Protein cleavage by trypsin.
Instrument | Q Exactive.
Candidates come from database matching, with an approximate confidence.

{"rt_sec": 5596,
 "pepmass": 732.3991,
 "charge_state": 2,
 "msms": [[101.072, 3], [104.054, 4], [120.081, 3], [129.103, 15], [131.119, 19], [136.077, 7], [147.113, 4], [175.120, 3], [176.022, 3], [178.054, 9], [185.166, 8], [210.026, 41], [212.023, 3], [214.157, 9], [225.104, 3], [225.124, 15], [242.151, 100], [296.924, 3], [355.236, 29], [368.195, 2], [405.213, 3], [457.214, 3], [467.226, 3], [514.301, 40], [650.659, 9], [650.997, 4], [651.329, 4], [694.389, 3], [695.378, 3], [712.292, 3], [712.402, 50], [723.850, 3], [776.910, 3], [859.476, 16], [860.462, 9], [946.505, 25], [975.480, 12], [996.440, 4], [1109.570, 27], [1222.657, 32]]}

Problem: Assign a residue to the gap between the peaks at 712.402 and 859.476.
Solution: Gap: 147.074 | Match: phenylalanine (F) | Residue mass: 147.068

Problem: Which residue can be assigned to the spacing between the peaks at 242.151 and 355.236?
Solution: Measured gap 113.085 versus residue mass 113.084: a match to leucine or isoleucine (L/I).

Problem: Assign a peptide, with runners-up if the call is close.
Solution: IQLYSFPTPNGVK
Probability: 99%

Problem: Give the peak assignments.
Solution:
* 101.072 = imm(Q)
* 120.081 = imm(F)
* 129.103 = y1-H2O
* 136.077 = imm(Y)
* 147.113 = y1
* 214.157 = a2
* 225.124 = b2-NH3
* 242.151 = b2
* 355.236 = b3
* 368.195 = int. PNGV
* 405.213 = int. QLY
* 467.226 = int. PTPNG
* 514.301 = y5
* 694.389 = y7-H2O
* 695.378 = y7-NH3
* 712.402 = y7
* 859.476 = y8
* 946.505 = y9
* 1109.570 = y10
* 1222.657 = y11

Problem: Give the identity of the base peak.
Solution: The signal at m/z 242.151 is annotated b2: the first 2 residues (IQ), charge 1+.

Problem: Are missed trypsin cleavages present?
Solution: No site was missed.

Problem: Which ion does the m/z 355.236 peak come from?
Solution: Identity of m/z 355.236: b3 - the first 3 residues (IQL), charge 1+.

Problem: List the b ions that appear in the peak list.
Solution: b2 and b3.